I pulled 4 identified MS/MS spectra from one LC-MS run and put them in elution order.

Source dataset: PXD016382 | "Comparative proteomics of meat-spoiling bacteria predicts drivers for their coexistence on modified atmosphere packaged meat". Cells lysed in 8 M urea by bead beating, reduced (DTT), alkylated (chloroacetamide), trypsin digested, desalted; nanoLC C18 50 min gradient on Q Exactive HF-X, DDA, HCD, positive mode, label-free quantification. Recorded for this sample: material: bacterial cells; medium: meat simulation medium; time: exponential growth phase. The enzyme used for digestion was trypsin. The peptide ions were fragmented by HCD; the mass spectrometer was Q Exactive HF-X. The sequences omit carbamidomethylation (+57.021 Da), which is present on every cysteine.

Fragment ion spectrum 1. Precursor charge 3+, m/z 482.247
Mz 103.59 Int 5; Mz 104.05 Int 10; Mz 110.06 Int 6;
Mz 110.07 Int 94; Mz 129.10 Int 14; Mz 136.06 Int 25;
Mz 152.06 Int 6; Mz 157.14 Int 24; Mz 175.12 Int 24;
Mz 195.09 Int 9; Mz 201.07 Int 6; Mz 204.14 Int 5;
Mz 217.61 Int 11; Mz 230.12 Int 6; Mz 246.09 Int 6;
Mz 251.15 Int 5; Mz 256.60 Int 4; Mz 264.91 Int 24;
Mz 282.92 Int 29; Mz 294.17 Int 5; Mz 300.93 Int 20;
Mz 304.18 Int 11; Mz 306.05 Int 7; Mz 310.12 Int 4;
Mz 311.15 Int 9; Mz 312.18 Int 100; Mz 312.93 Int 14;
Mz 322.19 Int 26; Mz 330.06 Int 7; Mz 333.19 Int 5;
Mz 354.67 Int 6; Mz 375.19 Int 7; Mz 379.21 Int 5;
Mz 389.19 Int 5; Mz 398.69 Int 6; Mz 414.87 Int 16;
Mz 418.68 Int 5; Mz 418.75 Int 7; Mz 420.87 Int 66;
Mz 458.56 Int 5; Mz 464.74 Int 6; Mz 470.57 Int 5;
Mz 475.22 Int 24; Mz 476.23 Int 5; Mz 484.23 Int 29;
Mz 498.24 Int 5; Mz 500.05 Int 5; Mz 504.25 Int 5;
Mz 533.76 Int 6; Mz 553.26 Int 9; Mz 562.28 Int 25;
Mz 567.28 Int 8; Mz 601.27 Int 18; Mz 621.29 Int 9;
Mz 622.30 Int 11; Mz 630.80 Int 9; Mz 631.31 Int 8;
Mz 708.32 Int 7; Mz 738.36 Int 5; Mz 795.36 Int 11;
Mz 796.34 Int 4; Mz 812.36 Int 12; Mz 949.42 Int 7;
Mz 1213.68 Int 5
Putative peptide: ALHGATVSSHGDHR, probability 0.99
Theoretical neutral mass: 1443.6967 Da
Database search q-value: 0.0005
Ions assigned:
Mz 103.59 Int 5 [unknown]; Mz 104.05 Int 10 [unknown]; Mz 110.06 Int 6 [unknown];
Mz 110.07 Int 94 [immonium H]; Mz 129.10 Int 14 [unknown]; Mz 136.06 Int 25 [unknown];
Mz 152.06 Int 6 [unknown]; Mz 157.14 Int 24 [a2]; Mz 175.12 Int 24 [y1];
Mz 195.09 Int 9 [int(HG)]; Mz 201.07 Int 6 [unknown]; Mz 204.14 Int 5 [unknown];
Mz 217.61 Int 11 [unknown]; Mz 230.12 Int 6 [int(GAT)]; Mz 246.09 Int 6 [unknown];
Mz 251.15 Int 5 [unknown]; Mz 256.60 Int 4 [unknown]; Mz 264.91 Int 24 [unknown];
Mz 282.92 Int 29 [unknown]; Mz 294.17 Int 5 [y2-18]; Mz 300.93 Int 20 [unknown];
Mz 304.18 Int 11 [b3-18]; Mz 306.05 Int 7 [unknown]; Mz 310.12 Int 4 [int(HGD)];
Mz 311.15 Int 9 [y5^2]; Mz 312.18 Int 100 [y2]; Mz 312.93 Int 14 [unknown];
Mz 322.19 Int 26 [b3]; Mz 330.06 Int 7 [unknown]; Mz 333.19 Int 5 [unknown];
Mz 354.67 Int 6 [y6^2]; Mz 375.19 Int 7 [int(TVSS)]; Mz 379.21 Int 5 [b4];
Mz 389.19 Int 5 [unknown]; Mz 398.69 Int 6 [unknown]; Mz 414.87 Int 16 [unknown];
Mz 418.68 Int 5 [unknown]; Mz 418.75 Int 7 [unknown]; Mz 420.87 Int 66 [y12^3];
Mz 458.56 Int 5 [unknown]; Mz 464.74 Int 6 [unknown]; Mz 470.57 Int 5 [unknown];
Mz 475.22 Int 24 [unknown]; Mz 476.23 Int 5 [parent-18^3]; Mz 484.23 Int 29 [y4];
Mz 498.24 Int 5 [y9^2]; Mz 500.05 Int 5 [unknown]; Mz 504.25 Int 5 [unknown];
Mz 533.76 Int 6 [y10^2]; Mz 553.26 Int 9 [y11-18^2]; Mz 562.28 Int 25 [y11^2];
Mz 567.28 Int 8 [b12^2]; Mz 601.27 Int 18 [unknown]; Mz 621.29 Int 9 [y5];
Mz 622.30 Int 11 [y12-17^2]; Mz 630.80 Int 9 [y12^2]; Mz 631.31 Int 8 [unknown];
Mz 708.32 Int 7 [y6]; Mz 738.36 Int 5 [unknown]; Mz 795.36 Int 11 [y7];
Mz 796.34 Int 4 [unknown]; Mz 812.36 Int 12 [unknown]; Mz 949.42 Int 7 [unknown];
Mz 1213.68 Int 5 [unknown]

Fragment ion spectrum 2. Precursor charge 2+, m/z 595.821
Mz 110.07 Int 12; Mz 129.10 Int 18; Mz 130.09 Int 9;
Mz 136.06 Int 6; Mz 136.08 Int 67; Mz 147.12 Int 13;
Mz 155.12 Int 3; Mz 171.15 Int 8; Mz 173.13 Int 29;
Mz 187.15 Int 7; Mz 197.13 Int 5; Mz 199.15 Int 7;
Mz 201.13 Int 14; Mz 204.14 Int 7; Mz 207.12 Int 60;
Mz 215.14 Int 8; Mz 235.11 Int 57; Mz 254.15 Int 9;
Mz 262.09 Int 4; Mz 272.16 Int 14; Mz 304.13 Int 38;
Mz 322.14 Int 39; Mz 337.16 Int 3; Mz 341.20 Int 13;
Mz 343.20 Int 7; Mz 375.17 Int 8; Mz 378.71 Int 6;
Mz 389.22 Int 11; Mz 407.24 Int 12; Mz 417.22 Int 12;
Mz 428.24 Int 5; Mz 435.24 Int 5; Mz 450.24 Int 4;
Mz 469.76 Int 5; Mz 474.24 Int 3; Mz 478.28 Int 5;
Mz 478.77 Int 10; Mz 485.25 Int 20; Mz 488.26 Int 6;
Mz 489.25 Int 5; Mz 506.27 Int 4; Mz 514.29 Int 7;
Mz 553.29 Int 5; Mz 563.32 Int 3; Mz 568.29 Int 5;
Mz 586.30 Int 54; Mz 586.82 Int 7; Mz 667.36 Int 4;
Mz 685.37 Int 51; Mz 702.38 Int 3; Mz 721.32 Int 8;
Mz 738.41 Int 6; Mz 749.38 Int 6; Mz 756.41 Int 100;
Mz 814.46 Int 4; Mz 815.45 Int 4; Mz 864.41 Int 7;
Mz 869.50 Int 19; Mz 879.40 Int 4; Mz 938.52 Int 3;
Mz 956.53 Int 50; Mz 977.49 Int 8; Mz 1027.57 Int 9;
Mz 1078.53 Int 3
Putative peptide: YASIAVTGSHGK, probability 0.99
Theoretical neutral mass: 1189.6091 Da
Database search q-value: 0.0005
Ions assigned:
Mz 110.07 Int 12 [immonium H]; Mz 129.10 Int 18 [y1-18]; Mz 130.09 Int 9 [y1-17];
Mz 136.06 Int 6 [unknown]; Mz 136.08 Int 67 [immonium Y]; Mz 147.12 Int 13 [y1];
Mz 155.12 Int 3 [unknown]; Mz 171.15 Int 8 [unknown]; Mz 173.13 Int 29 [int(SI-28)];
Mz 187.15 Int 7 [unknown]; Mz 197.13 Int 5 [unknown]; Mz 199.15 Int 7 [unknown];
Mz 201.13 Int 14 [int(SI)]; Mz 204.14 Int 7 [y2]; Mz 207.12 Int 60 [a2];
Mz 215.14 Int 8 [unknown]; Mz 235.11 Int 57 [b2]; Mz 254.15 Int 9 [int(ASI-18)];
Mz 262.09 Int 4 [unknown]; Mz 272.16 Int 14 [int(ASI)]; Mz 304.13 Int 38 [b3-18];
Mz 322.14 Int 39 [b3]; Mz 337.16 Int 3 [unknown]; Mz 341.20 Int 13 [y3];
Mz 343.20 Int 7 [int(ASIA)]; Mz 375.17 Int 8 [unknown]; Mz 378.71 Int 6 [y8^2];
Mz 389.22 Int 11 [unknown]; Mz 407.24 Int 12 [unknown]; Mz 417.22 Int 12 [b4-18];
Mz 428.24 Int 5 [unknown]; Mz 435.24 Int 5 [unknown]; Mz 450.24 Int 4 [unknown];
Mz 469.76 Int 5 [y10-18^2]; Mz 474.24 Int 3 [unknown]; Mz 478.28 Int 5 [a5];
Mz 478.77 Int 10 [y10^2]; Mz 485.25 Int 20 [y5]; Mz 488.26 Int 6 [b5-18];
Mz 489.25 Int 5 [unknown]; Mz 506.27 Int 4 [b5]; Mz 514.29 Int 7 [y11^2];
Mz 553.29 Int 5 [unknown]; Mz 563.32 Int 3 [unknown]; Mz 568.29 Int 5 [y6-18];
Mz 586.30 Int 54 [y6]; Mz 586.82 Int 7 [parent-18^2]; Mz 667.36 Int 4 [y7-18];
Mz 685.37 Int 51 [y7]; Mz 702.38 Int 3 [unknown]; Mz 721.32 Int 8 [unknown];
Mz 738.41 Int 6 [y8-18]; Mz 749.38 Int 6 [unknown]; Mz 756.41 Int 100 [y8];
Mz 814.46 Int 4 [unknown]; Mz 815.45 Int 4 [unknown]; Mz 864.41 Int 7 [unknown];
Mz 869.50 Int 19 [y9]; Mz 879.40 Int 4 [unknown]; Mz 938.52 Int 3 [y10-18];
Mz 956.53 Int 50 [y10]; Mz 977.49 Int 8 [unknown]; Mz 1027.57 Int 9 [y11];
Mz 1078.53 Int 3 [unknown]

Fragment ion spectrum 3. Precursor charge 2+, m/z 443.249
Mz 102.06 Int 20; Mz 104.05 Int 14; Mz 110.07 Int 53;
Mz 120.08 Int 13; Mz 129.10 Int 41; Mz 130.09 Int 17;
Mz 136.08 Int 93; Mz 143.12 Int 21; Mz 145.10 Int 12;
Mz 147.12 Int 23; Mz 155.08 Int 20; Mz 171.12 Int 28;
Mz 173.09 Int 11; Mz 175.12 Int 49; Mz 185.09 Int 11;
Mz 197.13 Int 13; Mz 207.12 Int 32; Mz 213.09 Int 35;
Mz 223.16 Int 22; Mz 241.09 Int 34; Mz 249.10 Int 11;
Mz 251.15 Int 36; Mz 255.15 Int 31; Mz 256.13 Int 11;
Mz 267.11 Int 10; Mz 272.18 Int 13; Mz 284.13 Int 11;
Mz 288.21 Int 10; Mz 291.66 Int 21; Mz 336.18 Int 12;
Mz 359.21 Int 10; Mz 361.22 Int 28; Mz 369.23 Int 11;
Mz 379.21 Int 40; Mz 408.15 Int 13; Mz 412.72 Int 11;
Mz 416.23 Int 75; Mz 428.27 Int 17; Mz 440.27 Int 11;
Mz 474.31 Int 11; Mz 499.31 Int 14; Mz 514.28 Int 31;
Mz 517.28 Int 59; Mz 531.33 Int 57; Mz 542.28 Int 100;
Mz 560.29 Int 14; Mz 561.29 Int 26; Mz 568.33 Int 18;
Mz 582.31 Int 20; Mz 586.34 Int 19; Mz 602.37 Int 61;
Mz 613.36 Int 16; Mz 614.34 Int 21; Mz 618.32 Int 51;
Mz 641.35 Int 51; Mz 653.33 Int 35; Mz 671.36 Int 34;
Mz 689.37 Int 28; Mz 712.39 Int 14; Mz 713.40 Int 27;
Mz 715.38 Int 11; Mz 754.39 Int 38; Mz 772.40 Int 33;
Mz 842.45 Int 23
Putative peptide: ATE[-18.0106]AGLSVR, probability 0.85; alternatively AT[-18.0106]EAGLSVR, probability 0.05
Same sequence; the site is what is uncertain.
Theoretical neutral mass: 884.4716 Da
Ions assigned for the first candidate:
Mz 102.06 Int 20 [unknown]; Mz 104.05 Int 14 [unknown]; Mz 110.07 Int 53 [unknown];
Mz 120.08 Int 13 [unknown]; Mz 129.10 Int 41 [unknown]; Mz 130.09 Int 17 [unknown];
Mz 136.08 Int 93 [unknown]; Mz 143.12 Int 21 [unknown]; Mz 145.10 Int 12 [a2];
Mz 147.12 Int 23 [unknown]; Mz 155.08 Int 20 [b2-18]; Mz 171.12 Int 28 [unknown];
Mz 173.09 Int 11 [b2]; Mz 175.12 Int 49 [y1]; Mz 185.09 Int 11 [unknown];
Mz 197.13 Int 13 [unknown]; Mz 207.12 Int 32 [unknown]; Mz 213.09 Int 35 [unknown];
Mz 223.16 Int 22 [unknown]; Mz 241.09 Int 34 [unknown]; Mz 249.10 Int 11 [unknown];
Mz 251.15 Int 36 [unknown]; Mz 255.15 Int 31 [unknown]; Mz 256.13 Int 11 [a3];
Mz 267.11 Int 10 [unknown]; Mz 272.18 Int 13 [unknown]; Mz 284.13 Int 11 [b3];
Mz 288.21 Int 10 [unknown]; Mz 291.66 Int 21 [unknown]; Mz 336.18 Int 12 [unknown];
Mz 359.21 Int 10 [unknown]; Mz 361.22 Int 28 [y3]; Mz 369.23 Int 11 [unknown];
Mz 379.21 Int 40 [unknown]; Mz 408.15 Int 13 [unknown]; Mz 412.72 Int 11 [unknown];
Mz 416.23 Int 75 [unknown]; Mz 428.27 Int 17 [unknown]; Mz 440.27 Int 11 [unknown];
Mz 474.31 Int 11 [y4]; Mz 499.31 Int 14 [unknown]; Mz 514.28 Int 31 [unknown];
Mz 517.28 Int 59 [unknown]; Mz 531.33 Int 57 [y5]; Mz 542.28 Int 100 [unknown];
Mz 560.29 Int 14 [unknown]; Mz 561.29 Int 26 [unknown]; Mz 568.33 Int 18 [unknown];
Mz 582.31 Int 20 [unknown]; Mz 586.34 Int 19 [unknown]; Mz 602.37 Int 61 [y6];
Mz 613.36 Int 16 [unknown]; Mz 614.34 Int 21 [unknown]; Mz 618.32 Int 51 [unknown];
Mz 641.35 Int 51 [unknown]; Mz 653.33 Int 35 [unknown]; Mz 671.36 Int 34 [unknown];
Mz 689.37 Int 28 [unknown]; Mz 712.39 Int 14 [unknown]; Mz 713.40 Int 27 [y7];
Mz 715.38 Int 11 [unknown]; Mz 754.39 Int 38 [unknown]; Mz 772.40 Int 33 [unknown];
Mz 842.45 Int 23 [unknown]

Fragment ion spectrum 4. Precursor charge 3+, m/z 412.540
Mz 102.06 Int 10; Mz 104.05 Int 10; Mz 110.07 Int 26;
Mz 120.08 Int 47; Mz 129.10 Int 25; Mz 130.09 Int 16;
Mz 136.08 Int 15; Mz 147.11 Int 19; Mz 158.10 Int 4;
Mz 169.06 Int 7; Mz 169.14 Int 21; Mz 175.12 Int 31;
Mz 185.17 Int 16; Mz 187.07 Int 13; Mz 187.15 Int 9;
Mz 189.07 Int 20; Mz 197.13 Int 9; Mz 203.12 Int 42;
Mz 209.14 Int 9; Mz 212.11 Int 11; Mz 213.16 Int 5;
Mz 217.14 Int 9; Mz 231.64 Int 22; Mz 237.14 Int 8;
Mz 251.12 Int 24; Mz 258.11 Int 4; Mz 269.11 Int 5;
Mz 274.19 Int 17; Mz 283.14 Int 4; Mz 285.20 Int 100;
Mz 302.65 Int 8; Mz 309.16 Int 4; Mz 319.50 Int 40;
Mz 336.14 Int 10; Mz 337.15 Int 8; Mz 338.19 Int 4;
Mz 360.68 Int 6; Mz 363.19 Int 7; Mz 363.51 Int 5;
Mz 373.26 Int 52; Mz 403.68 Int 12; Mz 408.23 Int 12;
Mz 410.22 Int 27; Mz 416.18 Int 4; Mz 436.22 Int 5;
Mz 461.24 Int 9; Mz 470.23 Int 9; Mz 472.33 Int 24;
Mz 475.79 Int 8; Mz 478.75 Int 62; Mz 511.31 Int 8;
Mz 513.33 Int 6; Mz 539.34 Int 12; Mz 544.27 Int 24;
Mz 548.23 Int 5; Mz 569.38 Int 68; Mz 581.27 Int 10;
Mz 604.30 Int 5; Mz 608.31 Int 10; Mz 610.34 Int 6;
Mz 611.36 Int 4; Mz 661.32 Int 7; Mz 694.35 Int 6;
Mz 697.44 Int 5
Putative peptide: FMHVEEMRR via the M+1 peak, probability 0.99
Theoretical neutral mass: 1233.5747 Da
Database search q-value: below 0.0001
Ions assigned:
Mz 102.06 Int 10 [immonium E]; Mz 104.05 Int 10 [immonium M]; Mz 110.07 Int 26 [immonium H];
Mz 120.08 Int 47 [immonium F]; Mz 129.10 Int 25 [unknown]; Mz 130.09 Int 16 [unknown];
Mz 136.08 Int 15 [unknown]; Mz 147.11 Int 19 [unknown]; Mz 158.10 Int 4 [y1-17];
Mz 169.06 Int 7 [unknown]; Mz 169.14 Int 21 [unknown]; Mz 175.12 Int 31 [y1];
Mz 185.17 Int 16 [unknown]; Mz 187.07 Int 13 [unknown]; Mz 187.15 Int 9 [unknown];
Mz 189.07 Int 20 [unknown]; Mz 197.13 Int 9 [unknown]; Mz 203.12 Int 42 [unknown];
Mz 209.14 Int 9 [unknown]; Mz 212.11 Int 11 [unknown]; Mz 213.16 Int 5 [unknown];
Mz 217.14 Int 9 [unknown]; Mz 231.64 Int 22 [y3^2]; Mz 237.14 Int 8 [unknown];
Mz 251.12 Int 24 [a2]; Mz 258.11 Int 4 [unknown]; Mz 269.11 Int 5 [unknown];
Mz 274.19 Int 17 [unknown]; Mz 283.14 Int 4 [unknown]; Mz 285.20 Int 100 [unknown];
Mz 302.65 Int 8 [unknown]; Mz 309.16 Int 4 [unknown]; Mz 319.50 Int 40 [y7^3];
Mz 336.14 Int 10 [unknown]; Mz 337.15 Int 8 [unknown]; Mz 338.19 Int 4 [unknown];
Mz 360.68 Int 6 [y5^2]; Mz 363.19 Int 7 [unknown]; Mz 363.51 Int 5 [unknown];
Mz 373.26 Int 52 [unknown]; Mz 403.68 Int 12 [unknown]; Mz 408.23 Int 12 [unknown];
Mz 410.22 Int 27 [y6^2]; Mz 416.18 Int 4 [b3]; Mz 436.22 Int 5 [unknown];
Mz 461.24 Int 9 [unknown]; Mz 470.23 Int 9 [y7-17^2]; Mz 472.33 Int 24 [unknown];
Mz 475.79 Int 8 [unknown]; Mz 478.75 Int 62 [y7^2]; Mz 511.31 Int 8 [unknown];
Mz 513.33 Int 6 [unknown]; Mz 539.34 Int 12 [unknown]; Mz 544.27 Int 24 [y8^2];
Mz 548.23 Int 5 [unknown]; Mz 569.38 Int 68 [unknown]; Mz 581.27 Int 10 [unknown];
Mz 604.30 Int 5 [unknown]; Mz 608.31 Int 10 [unknown]; Mz 610.34 Int 6 [unknown];
Mz 611.36 Int 4 [unknown]; Mz 661.32 Int 7 [unknown]; Mz 694.35 Int 6 [unknown];
Mz 697.44 Int 5 [unknown]